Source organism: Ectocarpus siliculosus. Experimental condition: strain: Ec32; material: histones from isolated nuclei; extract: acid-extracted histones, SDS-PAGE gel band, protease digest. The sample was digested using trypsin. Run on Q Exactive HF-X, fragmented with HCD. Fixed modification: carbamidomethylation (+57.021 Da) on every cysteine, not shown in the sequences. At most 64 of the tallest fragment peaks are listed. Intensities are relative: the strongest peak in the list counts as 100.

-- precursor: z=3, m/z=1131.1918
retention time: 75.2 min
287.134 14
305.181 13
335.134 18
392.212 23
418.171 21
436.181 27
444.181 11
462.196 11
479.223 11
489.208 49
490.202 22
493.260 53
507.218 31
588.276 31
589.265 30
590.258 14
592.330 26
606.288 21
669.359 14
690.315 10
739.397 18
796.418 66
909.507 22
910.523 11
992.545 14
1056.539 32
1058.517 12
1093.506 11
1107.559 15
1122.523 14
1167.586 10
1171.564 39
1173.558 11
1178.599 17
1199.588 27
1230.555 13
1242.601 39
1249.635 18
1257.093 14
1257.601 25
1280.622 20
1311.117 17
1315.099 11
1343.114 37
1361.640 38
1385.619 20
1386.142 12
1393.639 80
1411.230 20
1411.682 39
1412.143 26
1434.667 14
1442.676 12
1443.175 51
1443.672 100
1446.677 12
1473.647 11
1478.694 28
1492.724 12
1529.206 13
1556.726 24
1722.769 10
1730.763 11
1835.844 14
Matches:
  GYNTAVTGDDGVERDTAINEAADM(+15.99)LGFVTSGTK	high, 99%
Molecular formula: C141H223N39O56S | Theoretical neutral mass: 3390.5522 Da | Explained intensity: 78% | Taxon: Ectocarpus siliculosus | Measured neutral mass: 3390.554 Da
Annotation:
- 287.134: internal NTA
- 305.181: y3+
- 335.134: b3+
- 392.212: y4+
- 418.171: b4-H2O+
- 436.181: b4+
- 479.223: a5+
- 489.208: b5-H2O+
- 493.260: y5+
- 507.218: b5+
- 588.276: b6-H2O+
- 589.265: b6-NH3+
- 592.330: y6+
- 606.288: b6+
- 690.315: b7-NH3+
- 739.397: y7+
- 796.418: y8+
- 909.507: y9+
- 992.545: y10-CH4SO+
- 1056.539: y10+
- 1107.559: y11-CH4SO+
- 1167.586: y23-CH4SO++
- 1171.564: y11+
- 1178.599: y12-CH4SO+
- 1199.588: y23++
- 1242.601: y12+
- 1249.635: y13-CH4SO+
- 1257.093: y24++
- 1257.601: y24++ iso1
- 1311.117: y26-CH4SO++
- 1343.114: y26++
- 1361.640: y27-CH4SO++
- 1393.639: y27++
- 1434.667: y28-NH3++
- 1442.676: y14+
- 1443.175: y28++
- 1443.672: y28++ iso1
- 1478.694: y29++
- 1492.724: y15-CH4SO+
- 1529.206: y30++
- 1556.726: y15+
- 1835.844: b18+